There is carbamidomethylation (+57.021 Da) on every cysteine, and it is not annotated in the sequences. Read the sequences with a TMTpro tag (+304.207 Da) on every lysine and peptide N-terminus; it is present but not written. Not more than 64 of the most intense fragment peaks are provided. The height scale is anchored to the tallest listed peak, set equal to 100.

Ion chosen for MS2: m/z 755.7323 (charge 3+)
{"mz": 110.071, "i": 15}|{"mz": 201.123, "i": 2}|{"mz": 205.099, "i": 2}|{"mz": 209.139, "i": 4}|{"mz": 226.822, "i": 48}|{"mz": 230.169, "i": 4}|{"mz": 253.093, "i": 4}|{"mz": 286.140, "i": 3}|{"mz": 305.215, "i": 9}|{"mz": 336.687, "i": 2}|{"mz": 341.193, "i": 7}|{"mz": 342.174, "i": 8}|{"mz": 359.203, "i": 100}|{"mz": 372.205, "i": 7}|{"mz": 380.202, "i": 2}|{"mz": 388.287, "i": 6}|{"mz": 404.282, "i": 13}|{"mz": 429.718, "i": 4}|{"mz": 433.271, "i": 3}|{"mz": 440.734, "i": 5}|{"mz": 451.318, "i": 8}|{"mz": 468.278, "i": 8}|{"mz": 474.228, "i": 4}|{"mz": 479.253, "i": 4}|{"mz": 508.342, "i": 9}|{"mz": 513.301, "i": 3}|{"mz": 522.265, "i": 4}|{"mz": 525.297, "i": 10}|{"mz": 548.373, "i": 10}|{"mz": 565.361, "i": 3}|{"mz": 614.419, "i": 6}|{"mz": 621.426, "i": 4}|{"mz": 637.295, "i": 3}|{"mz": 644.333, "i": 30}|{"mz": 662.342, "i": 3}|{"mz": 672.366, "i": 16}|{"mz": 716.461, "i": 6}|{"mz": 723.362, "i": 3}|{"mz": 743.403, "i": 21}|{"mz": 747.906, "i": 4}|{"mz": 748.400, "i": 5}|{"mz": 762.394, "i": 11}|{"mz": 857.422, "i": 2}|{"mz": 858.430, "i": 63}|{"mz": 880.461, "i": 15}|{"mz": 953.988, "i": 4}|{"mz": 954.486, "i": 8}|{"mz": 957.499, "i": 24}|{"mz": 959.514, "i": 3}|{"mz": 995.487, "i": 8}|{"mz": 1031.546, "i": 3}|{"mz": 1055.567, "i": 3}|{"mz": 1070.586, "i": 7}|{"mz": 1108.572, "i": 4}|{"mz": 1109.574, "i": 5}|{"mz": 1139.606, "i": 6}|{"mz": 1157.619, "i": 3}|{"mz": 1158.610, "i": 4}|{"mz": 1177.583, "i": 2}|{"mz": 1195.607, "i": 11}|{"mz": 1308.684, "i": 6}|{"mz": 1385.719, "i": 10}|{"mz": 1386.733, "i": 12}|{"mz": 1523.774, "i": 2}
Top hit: YGFADVLSLDHVGLDPSR - 99%
Mods: only the fixed ones; Molecular formula: C96[13C]7H158N24[15N]2O31; Calculated mass: 2264.1762 Da; Share of listed intensity explained: 70%; Cleavages seen: 14 of 17; Stretches of unproven order: G13-L14, P16-R18
Interpreted peaks:
immonium H: 110.071
internal LS: 201.123
internal GF: 205.099
internal DH: 253.093
internal ADV: 286.140
cleaved tag: 305.215
y3-H2O: 341.193
y3-NH3: 342.174
y3: 359.203
y7²⁺: 372.205
y8²⁺: 440.734
b1: 468.278
y4: 474.228
b2: 525.297
y6: 644.333
b3: 672.366
b4: 743.403
b5: 858.430
y8: 880.461
b15²⁺: 953.988
b15²⁺ M+1: 954.486
b6: 957.499
y9: 995.487
b7: 1070.586
y10: 1108.572
y10 M+1: 1109.574
b8-H2O: 1139.606
b8: 1157.619
y11-H2O: 1177.583
y11: 1195.607
y12: 1308.684
b10: 1385.719
b10 M+1: 1386.733

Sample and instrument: Digest: trypsin. Analysis was carried out on Orbitrap Fusion Lumos.